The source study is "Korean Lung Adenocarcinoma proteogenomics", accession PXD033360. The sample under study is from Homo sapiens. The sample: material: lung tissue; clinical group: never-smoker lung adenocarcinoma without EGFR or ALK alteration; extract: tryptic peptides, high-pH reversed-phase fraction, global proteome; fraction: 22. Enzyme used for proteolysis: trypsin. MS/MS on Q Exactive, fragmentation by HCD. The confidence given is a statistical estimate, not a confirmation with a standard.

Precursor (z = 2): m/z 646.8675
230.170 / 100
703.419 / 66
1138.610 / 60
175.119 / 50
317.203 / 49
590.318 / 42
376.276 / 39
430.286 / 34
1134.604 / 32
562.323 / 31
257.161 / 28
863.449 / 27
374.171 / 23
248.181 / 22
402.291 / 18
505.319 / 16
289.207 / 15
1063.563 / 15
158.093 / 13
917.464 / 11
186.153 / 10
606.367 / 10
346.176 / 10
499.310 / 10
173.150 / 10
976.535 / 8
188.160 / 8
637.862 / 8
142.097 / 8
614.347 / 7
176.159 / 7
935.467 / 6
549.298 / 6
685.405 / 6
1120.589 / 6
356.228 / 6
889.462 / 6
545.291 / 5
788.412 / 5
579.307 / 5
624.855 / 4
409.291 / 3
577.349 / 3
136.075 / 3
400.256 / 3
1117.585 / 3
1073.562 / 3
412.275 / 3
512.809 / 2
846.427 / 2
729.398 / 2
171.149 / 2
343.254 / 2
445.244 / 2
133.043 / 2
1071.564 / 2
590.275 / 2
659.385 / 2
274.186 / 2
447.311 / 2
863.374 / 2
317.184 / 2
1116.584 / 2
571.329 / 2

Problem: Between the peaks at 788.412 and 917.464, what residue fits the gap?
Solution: The interval measures 129.052 and matches glutamate (E), residue mass 129.043.

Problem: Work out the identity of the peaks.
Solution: y1 +K(+229.16) = 376.276 | y2 +E = 505.319 | y3 +T = 606.367 | y4 +P = 703.419 | y5 +C(+57.02) = 863.449 | y6 +L = 976.535 | b1 +(+229.16)-S = 317.203 | b2 +L = 430.286 | b3 +C(+57.02) = 590.318 | b5 +PT = 788.412 | b6 +E = 917.464 | y4-H2O = 685.405 | y5-NH3 = 846.427 | b2-H2O = 412.275 | a1 = 289.207 | a2 = 402.291 | a3 = 562.323 | a6 = 889.462 | parent-H2O++ = 637.862 | Imm-C(cam) = 133.043 | whole tag = 230.170

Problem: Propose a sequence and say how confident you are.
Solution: {"(+229.16)-SLC(+57.02)PTEK(+229.16)": 0.99}